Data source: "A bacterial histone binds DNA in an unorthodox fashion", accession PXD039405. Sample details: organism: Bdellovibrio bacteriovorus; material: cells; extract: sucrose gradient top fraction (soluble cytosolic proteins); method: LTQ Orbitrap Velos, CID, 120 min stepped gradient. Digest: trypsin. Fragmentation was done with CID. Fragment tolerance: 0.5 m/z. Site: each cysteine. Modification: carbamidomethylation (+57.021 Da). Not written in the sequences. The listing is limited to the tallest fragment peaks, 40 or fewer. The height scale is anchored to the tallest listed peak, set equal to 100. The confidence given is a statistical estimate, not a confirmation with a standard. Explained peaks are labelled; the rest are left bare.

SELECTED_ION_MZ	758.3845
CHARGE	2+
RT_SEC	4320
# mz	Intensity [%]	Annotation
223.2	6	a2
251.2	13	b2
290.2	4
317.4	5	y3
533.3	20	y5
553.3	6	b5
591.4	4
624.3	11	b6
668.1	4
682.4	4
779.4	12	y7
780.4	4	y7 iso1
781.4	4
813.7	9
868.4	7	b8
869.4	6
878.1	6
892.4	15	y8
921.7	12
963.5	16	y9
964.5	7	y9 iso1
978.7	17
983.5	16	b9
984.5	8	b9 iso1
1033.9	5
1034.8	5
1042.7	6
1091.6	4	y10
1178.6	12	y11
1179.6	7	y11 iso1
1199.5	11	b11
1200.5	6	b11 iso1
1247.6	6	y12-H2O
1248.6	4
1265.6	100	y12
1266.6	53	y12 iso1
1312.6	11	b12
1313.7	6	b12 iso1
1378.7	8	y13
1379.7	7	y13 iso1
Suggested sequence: HISSQALMDSEIGK, probability 90%
Modifications: none
Formula: C63H106N18O23S
Calculated mass: 1514.7399 Da
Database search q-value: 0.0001
Protein match: Uncharacterized protein (B9G79_07285, A0A1Z3ND90)
Location: 182-195
Species: Bdellovibrio bacteriovorus
Neutral mass: 1514.754 Da
Residues whose order the peaks leave open: S10-E11, G13-K14